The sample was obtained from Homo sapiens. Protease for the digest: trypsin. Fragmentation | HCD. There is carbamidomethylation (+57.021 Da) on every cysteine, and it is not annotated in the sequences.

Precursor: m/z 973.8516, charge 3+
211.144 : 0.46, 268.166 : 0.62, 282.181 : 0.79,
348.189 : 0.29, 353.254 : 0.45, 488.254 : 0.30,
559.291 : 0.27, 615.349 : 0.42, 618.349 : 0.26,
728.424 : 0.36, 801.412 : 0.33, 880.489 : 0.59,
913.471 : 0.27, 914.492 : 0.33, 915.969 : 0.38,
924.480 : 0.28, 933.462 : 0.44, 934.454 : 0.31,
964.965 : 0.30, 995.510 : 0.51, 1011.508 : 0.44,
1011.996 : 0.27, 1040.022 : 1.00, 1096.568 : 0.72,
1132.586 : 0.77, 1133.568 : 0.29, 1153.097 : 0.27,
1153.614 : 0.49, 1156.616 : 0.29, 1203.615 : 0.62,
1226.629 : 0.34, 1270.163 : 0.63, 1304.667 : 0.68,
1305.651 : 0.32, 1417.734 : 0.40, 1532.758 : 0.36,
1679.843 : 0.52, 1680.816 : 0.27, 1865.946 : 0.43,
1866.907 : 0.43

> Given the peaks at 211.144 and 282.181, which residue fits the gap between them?
Observed 71.037, residue mass 71.037, matched to alanine (A).

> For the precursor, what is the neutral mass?
2918.533 Da = 3 × (m/z − 1.00728).

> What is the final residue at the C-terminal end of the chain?
R = arginine.

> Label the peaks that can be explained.
mz,ion
618.349,y5
880.489,y7
995.510,y8
1132.586,y9
1203.615,y10
1304.667,y11
1417.734,y12
1532.758,y13
1679.843,y14
1865.946,y15
933.462,y15++
1011.508,y17++
1040.022,y18++
1096.568,y19++
1153.097,y20++
1226.629,y21++
1270.163,y22++
211.144,b2
282.181,b3
615.349,b6
728.424,b7
488.254,y4-NH3
268.166,int. PAV

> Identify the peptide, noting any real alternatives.
LPAVSFLLGGVWFN(deam)LTAHDYVIQTTR - secure, 99%

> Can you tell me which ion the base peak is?
The signal at m/z 1040.022 is annotated y18++: the last 18 residues (GGVWFNLTAHDYVIQTTR), charge 2+.

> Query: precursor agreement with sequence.
The calculated value is m/z 973.8516, and the resulting error is 0.0 ppm.

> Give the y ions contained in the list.
y5, y7, y8, y9, y10, y11, y12, y13, y14, y15, y17, y18, y19, y20, y21 and y22.

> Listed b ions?
b2, b3, b6 and b7.